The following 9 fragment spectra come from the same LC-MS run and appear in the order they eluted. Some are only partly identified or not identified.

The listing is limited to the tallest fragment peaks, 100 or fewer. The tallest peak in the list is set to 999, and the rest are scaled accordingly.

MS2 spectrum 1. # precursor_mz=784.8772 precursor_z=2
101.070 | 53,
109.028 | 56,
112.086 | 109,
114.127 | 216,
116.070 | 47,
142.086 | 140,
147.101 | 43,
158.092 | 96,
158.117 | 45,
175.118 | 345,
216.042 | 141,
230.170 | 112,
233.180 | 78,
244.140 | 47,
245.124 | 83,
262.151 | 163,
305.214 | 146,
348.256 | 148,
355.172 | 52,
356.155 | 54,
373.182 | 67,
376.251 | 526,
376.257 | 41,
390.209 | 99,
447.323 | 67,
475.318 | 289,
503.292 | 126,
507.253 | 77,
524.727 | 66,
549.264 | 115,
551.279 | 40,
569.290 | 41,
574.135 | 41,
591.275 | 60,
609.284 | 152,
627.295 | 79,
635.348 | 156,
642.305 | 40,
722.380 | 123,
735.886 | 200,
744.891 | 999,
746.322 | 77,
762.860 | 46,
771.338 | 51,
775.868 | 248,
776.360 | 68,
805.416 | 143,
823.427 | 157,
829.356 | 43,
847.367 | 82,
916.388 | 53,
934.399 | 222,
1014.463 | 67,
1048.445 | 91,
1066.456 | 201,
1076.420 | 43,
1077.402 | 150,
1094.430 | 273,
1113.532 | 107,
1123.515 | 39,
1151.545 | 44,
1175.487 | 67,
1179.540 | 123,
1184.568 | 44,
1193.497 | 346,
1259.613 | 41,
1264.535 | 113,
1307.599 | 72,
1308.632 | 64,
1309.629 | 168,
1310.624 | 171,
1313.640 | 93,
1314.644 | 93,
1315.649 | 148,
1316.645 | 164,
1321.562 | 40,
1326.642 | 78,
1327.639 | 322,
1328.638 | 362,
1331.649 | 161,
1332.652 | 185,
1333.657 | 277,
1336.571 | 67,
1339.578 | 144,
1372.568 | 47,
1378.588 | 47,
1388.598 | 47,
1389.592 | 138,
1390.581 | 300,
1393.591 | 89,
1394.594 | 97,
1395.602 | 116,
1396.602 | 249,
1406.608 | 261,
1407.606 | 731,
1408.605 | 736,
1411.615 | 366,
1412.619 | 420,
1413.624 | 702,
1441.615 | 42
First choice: [TMTpro]-AVC[Carbamidomethyl]STY[Phospho]LQSR - very strong
Marked peaks: imm Q at 101.070, imm R-NH3 at 112.086, y1-NH3 at 158.092, y1 at 175.118, imm Y(ph) at 216.042, y2-H2O at 244.140, y2-NH3 at 245.124, y2 at 262.151, intact tag at 305.214, a1 at 348.256, y3-NH3 at 373.182, b1 at 376.251, y3 at 390.209, a2 at 447.323, b2 at 475.318, y4 at 503.292, b3 at 635.348, b4 at 722.380, precursor-H3PO4^2 at 735.886, y5 at 746.322, precursor-H2O^2 at 775.868, precursor-NH3^2 at 776.360, b5-H2O at 805.416, b5 at 823.427, y6-H2O at 829.356, y6 at 847.367, y7-H2O at 916.388, y7 at 934.399, b6-H2O at 1048.445, b6 at 1066.456, y8-H2O at 1076.420, y8-NH3 at 1077.402, y8 at 1094.430, a7 at 1151.545, y9-H2O at 1175.487, b7 at 1179.540, y9 at 1193.497, b8 at 1307.599

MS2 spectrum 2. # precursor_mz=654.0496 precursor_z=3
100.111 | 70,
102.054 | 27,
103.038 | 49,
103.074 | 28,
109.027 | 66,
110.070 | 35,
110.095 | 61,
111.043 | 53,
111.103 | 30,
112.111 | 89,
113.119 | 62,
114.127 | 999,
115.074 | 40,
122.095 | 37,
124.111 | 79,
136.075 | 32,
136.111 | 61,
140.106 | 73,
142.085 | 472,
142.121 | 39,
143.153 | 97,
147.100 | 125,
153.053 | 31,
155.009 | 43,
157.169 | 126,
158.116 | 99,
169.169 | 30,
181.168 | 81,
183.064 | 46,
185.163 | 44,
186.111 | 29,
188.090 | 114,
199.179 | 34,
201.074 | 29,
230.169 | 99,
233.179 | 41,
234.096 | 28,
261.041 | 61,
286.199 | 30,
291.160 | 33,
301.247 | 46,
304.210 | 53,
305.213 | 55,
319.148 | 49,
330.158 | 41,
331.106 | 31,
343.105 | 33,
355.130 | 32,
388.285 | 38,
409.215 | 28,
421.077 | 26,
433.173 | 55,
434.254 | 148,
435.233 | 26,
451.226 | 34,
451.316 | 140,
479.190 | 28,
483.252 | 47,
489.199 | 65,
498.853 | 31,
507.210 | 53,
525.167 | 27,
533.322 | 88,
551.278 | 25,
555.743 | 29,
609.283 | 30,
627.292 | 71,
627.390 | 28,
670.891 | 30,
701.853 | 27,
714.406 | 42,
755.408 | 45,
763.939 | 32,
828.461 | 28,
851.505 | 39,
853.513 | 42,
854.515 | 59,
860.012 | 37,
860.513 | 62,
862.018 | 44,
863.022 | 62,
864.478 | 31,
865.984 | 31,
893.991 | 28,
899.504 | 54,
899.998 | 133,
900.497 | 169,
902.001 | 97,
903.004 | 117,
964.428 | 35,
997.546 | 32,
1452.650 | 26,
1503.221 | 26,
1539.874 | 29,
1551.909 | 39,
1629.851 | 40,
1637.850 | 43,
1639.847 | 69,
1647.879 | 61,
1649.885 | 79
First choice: [TMTpro]-EVSTY[Phospho]IK[TMTpro]K[TMTpro] - strong
Marked peaks: imm E at 102.054, imm Y at 136.075, intact tag at 305.213, b1 at 434.254, y1 at 451.316, y3^2 at 498.853, b2 at 533.322, y5^2 at 670.891, y6^2 at 714.406, b7^2 at 755.408, y7^2 at 763.939, b5 at 964.428

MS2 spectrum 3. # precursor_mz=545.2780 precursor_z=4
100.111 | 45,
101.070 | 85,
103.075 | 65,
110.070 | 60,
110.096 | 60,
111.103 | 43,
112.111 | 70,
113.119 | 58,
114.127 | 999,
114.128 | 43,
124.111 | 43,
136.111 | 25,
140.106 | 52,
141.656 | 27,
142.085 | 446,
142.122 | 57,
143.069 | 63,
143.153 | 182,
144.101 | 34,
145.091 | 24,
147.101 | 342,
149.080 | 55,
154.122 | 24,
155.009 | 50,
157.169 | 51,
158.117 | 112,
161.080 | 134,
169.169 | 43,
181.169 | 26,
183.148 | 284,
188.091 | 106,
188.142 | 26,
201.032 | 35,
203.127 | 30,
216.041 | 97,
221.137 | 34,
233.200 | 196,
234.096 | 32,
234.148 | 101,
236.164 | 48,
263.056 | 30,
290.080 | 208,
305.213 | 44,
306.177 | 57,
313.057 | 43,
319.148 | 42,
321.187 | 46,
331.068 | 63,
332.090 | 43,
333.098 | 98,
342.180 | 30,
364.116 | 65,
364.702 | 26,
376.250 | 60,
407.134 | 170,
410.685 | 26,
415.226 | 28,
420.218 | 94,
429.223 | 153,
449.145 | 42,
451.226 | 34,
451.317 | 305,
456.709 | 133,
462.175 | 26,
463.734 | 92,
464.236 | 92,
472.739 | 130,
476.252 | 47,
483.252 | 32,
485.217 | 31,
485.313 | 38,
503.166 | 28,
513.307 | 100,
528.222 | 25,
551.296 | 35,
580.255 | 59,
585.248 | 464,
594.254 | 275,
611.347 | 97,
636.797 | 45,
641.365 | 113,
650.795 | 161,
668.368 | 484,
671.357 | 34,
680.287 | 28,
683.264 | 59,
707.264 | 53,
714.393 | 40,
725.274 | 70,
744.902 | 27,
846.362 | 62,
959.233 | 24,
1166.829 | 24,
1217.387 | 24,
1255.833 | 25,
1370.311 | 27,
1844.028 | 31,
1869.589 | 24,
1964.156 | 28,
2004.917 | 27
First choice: [TMTpro]-AHQSESY[Phospho]LPIGC[Carbamidomethyl]K[TMTpro] - very strong
Marked peaks: imm Q at 101.070, imm H at 110.070, imm Y(ph) at 216.041, intact tag at 305.213, y2^2 at 306.177, b3^2 at 321.187, b4^2 at 364.702, b1 at 376.250, b5-H2O^2 at 420.218, b5^2 at 429.223, y1 at 451.317, b6-H2O^2 at 463.734, b6-H2O^2+i at 464.236, b6^2 at 472.739, a2 at 485.313, b2 at 513.307, b7-H2O^2 at 585.248, b7^2 at 594.254, y2 at 611.347, b3 at 641.365, b8^2 at 650.795, y3 at 668.368

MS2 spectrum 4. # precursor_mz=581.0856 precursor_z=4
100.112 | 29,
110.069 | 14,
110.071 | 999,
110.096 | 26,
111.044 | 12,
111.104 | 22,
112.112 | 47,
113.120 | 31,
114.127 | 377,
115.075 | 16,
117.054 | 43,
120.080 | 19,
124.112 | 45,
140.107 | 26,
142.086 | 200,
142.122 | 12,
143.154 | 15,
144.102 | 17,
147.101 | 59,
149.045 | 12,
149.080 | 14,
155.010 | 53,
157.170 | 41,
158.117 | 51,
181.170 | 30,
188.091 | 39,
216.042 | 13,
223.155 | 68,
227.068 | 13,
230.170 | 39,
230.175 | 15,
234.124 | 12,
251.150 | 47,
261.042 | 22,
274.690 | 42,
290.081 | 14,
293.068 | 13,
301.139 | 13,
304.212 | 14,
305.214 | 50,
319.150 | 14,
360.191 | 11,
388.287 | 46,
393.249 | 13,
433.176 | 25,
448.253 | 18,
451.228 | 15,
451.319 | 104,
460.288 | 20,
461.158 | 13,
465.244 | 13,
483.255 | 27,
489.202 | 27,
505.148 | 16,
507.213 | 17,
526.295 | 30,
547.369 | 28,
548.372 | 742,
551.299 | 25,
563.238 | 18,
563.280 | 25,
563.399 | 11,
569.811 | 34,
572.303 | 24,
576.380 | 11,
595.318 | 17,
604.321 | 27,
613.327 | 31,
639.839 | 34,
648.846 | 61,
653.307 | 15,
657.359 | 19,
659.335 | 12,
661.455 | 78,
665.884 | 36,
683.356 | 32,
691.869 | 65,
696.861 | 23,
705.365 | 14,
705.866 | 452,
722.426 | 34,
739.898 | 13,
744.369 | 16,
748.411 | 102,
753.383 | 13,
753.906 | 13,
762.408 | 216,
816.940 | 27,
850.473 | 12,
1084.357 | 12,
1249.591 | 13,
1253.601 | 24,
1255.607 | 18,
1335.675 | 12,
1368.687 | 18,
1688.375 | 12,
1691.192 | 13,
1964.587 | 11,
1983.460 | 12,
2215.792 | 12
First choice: [TMTpro]-K[TMTpro]Y[Phospho]ASSANLHLPK[TMTpro] - very strong
Marked peaks: imm H at 110.071, imm Y(ph) at 216.042, int LH-CO at 223.155, int LH at 251.150, y2^2 at 274.690, intact tag at 305.214, y1 at 451.319, b3^2 at 526.295, y2 at 548.372, b4^2 at 569.811, b5-H2O^2 at 604.321, b5^2 at 613.327, b6-H2O^2 at 639.839, b6^2 at 648.846, y3 at 661.455, b7-H2O^2 at 696.861, b7^2 at 705.866, b8^2 at 762.408

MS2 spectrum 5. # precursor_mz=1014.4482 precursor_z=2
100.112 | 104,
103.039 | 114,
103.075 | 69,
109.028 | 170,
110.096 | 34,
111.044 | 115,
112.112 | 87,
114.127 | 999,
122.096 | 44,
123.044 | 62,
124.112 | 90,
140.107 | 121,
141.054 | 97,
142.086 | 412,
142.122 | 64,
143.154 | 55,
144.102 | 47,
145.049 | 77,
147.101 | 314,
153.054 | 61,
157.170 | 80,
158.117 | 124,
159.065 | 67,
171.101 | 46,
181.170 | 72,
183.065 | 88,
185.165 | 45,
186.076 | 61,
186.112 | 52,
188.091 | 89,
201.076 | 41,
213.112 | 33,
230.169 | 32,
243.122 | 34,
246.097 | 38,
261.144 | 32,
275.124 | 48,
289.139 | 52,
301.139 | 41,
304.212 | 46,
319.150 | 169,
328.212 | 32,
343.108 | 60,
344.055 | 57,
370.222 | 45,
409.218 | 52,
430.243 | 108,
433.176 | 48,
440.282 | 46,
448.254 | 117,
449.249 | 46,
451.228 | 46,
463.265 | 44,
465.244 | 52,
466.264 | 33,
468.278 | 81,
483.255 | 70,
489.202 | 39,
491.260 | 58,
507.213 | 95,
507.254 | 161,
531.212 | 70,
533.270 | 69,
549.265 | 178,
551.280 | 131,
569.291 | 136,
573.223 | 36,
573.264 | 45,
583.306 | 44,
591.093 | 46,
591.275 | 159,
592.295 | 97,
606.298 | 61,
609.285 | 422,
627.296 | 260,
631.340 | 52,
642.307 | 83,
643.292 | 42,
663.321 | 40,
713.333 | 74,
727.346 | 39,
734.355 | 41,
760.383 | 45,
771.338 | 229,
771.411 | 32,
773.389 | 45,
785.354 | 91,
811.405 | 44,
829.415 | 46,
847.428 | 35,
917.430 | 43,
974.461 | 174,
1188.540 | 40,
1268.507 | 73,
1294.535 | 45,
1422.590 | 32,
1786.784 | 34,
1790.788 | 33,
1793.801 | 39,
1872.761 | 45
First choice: [TMTpro]-YYEGY[Phospho]YAAGPGYGGR - weak; or [TMTpro]-YYEGYY[Phospho]AAGPGYGGR - very weak
These differ only in where the modification sits.
Marked peaks (first sequence): a1 at 440.282, b1 at 468.278, y6 at 606.298, b2 at 631.340, y7 at 663.321, y8 at 734.355, b3 at 760.383, y12 at 1268.507, b7 at 1294.535, b9 at 1422.590

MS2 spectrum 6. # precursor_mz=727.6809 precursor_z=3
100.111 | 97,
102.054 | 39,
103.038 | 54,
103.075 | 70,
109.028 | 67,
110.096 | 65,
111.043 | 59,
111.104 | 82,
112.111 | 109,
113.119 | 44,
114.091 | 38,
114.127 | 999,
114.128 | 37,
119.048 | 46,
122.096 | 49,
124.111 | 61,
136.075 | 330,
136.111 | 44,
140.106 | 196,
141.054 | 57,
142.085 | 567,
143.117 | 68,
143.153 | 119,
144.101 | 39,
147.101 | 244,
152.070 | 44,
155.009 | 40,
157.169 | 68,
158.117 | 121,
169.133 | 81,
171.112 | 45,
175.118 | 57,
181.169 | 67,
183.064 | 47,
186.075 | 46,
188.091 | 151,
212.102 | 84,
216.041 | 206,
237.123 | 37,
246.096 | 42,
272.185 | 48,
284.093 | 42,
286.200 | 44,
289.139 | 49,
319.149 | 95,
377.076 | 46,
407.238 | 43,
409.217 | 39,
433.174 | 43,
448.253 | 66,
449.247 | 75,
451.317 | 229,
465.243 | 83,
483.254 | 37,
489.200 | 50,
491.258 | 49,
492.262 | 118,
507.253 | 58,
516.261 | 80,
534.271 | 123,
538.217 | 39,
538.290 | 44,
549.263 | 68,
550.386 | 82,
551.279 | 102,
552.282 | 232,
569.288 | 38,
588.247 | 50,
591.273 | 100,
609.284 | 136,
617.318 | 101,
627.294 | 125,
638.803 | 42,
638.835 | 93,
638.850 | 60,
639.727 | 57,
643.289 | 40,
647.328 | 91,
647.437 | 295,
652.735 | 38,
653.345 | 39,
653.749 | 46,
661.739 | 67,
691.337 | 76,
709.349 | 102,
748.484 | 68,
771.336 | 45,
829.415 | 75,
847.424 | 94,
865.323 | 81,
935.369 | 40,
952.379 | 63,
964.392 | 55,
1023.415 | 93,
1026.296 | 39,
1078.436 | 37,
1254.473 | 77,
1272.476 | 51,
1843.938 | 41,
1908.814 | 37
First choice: [TMTpro]-MDGTY[Phospho]AC[Carbamidomethyl]SYTPVK[TMTpro] - very strong
Marked peaks: imm Y at 136.075, imm Y(ph) at 216.041, y1 at 451.317, y2 at 550.386, b2 at 551.279, y3 at 647.437, b4-H2O at 691.337, b4 at 709.349, y4 at 748.484, b5 at 952.379, b6 at 1023.415

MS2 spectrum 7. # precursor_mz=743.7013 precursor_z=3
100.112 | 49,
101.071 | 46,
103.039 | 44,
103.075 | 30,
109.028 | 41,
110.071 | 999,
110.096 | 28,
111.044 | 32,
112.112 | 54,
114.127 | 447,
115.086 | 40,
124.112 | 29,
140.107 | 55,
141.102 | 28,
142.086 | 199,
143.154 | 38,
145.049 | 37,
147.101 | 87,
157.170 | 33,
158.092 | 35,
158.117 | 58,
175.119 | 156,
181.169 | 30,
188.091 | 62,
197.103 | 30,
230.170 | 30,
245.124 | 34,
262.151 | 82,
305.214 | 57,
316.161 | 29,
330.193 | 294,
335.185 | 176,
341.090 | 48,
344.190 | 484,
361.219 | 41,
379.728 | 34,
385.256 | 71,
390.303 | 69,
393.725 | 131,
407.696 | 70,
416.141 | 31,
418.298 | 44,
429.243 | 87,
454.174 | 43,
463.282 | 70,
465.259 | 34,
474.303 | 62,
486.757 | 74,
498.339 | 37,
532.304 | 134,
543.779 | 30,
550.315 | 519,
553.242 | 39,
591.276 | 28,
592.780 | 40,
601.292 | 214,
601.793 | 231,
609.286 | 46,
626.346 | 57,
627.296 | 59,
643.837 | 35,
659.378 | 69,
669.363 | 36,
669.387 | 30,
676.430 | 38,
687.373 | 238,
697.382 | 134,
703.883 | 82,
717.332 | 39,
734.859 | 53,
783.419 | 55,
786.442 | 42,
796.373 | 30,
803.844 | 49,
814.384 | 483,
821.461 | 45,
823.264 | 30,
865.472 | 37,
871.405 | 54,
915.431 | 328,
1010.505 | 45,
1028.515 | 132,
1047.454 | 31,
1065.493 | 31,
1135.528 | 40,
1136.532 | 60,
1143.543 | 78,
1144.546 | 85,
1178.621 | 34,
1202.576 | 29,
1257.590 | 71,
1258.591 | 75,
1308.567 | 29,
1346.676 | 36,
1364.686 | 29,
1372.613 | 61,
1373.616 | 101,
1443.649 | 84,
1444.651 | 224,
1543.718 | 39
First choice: [TMTpro]-SFSAPATQAY[Phospho]GHEIPLR - strong
Marked peaks: imm Q at 101.071, imm H at 110.071, y1-NH3 at 158.092, y1 at 175.119, intact tag at 305.214, y3 at 385.256, y4 at 498.339, b3 at 626.346, a4 at 669.387, b4 at 697.382, y7 at 821.461, b6 at 865.472, y8-NH3 at 1047.454, y9 at 1135.528

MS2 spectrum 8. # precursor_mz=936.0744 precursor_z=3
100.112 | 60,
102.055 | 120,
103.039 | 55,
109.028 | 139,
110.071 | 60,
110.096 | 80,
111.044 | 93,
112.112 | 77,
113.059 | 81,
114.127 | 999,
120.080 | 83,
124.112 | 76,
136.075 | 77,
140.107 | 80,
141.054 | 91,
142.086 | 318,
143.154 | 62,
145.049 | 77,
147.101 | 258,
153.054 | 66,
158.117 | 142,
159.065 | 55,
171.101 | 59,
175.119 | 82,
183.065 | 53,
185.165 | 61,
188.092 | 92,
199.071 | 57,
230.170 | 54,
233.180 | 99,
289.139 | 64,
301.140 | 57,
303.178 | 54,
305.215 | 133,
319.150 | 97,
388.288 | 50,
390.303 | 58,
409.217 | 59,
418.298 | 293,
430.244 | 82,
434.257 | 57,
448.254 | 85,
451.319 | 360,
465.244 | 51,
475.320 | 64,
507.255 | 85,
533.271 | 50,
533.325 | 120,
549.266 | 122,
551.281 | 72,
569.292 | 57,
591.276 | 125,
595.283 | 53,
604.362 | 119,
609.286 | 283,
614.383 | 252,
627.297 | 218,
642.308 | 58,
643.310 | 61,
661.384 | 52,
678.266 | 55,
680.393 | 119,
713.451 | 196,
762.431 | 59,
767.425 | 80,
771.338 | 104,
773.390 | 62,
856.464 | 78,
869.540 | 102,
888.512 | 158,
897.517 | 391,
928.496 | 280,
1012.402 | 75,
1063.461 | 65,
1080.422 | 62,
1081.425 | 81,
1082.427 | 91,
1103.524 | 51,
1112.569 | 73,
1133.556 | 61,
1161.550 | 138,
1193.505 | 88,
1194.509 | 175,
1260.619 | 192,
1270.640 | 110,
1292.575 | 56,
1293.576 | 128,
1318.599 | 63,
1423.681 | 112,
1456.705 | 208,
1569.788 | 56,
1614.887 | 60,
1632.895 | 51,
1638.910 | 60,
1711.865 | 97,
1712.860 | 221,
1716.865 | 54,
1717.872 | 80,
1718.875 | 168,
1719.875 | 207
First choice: [TMTpro]-EVFSSC[Carbamidomethyl]SSEVVLS[Phospho]GDDEEYQR - strong
Marked peaks: imm E at 102.055, imm F at 120.080, imm Y at 136.075, y1 at 175.119, y4-H2O^2 at 289.139, y2 at 303.178, intact tag at 305.215, b1 at 434.257, b2 at 533.325, y4 at 595.283, b3 at 680.393, b4 at 767.425, y9-H3PO4 at 1080.422, y9-H3PO4+i at 1081.425, y9-H3PO4+2i at 1082.427, y10-H3PO4 at 1193.505, y11-H3PO4 at 1292.575

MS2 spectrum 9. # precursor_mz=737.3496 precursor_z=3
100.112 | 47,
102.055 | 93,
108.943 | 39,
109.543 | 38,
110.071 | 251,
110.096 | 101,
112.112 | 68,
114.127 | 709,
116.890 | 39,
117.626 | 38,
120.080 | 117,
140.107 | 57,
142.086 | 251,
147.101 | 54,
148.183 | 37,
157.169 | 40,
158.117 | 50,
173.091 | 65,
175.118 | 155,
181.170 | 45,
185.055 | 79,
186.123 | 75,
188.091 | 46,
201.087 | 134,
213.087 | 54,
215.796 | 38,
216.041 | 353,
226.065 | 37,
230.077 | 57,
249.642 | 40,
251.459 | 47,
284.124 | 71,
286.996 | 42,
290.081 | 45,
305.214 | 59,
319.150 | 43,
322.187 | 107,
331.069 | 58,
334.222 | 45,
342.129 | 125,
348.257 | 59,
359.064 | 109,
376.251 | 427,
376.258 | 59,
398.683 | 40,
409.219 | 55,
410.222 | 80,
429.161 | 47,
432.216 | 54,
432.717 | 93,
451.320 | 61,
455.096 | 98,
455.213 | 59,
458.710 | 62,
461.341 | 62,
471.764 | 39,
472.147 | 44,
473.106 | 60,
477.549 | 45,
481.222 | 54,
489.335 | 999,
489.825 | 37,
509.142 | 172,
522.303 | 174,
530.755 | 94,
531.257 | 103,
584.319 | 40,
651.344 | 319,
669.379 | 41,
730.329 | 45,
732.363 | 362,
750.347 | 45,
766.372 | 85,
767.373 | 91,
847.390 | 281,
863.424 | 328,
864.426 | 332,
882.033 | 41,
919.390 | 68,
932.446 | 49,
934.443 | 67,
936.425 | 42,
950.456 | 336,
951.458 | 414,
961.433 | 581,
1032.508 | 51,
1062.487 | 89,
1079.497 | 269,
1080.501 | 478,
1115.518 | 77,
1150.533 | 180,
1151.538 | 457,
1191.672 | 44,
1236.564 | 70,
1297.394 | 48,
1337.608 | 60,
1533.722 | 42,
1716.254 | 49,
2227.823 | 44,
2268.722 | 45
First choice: [TMTpro]-ALY[Phospho]DNVAESPDELSFR - very strong
Marked peaks: imm E at 102.055, imm F at 120.080, int AE-CO at 173.091, y1 at 175.118, int AE at 201.087, int PD at 213.087, imm Y(ph) at 216.041, int DN at 230.077, intact tag at 305.214, y2 at 322.187, int Y[Phospho]D-CO at 331.069, int PDE at 342.129, a1 at 348.257, int Y[Phospho]D at 359.064, b1 at 376.251, y3 at 409.219, int ESPD at 429.161, y7^2 at 432.216, int PDEL at 455.213, a2 at 461.341, int LY[Phospho]D at 472.147, int Y[Phospho]DN at 473.106, b2 at 489.335, y4 at 522.303, y5 at 651.344, b3 at 732.363, y6 at 766.372, b4 at 847.390, y7 at 863.424, y7+i at 864.426, y8-H2O at 932.446, y8 at 950.456, b5 at 961.433, y9 at 1079.497, y10 at 1150.533

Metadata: Species: Homo sapiens. Sample conditions: strain: SW1990; material: pancreatic cancer cells. Protein digestion was performed with trypsin. The fragmentation method was HCD, and the measurements were made on Orbitrap Exploris 480.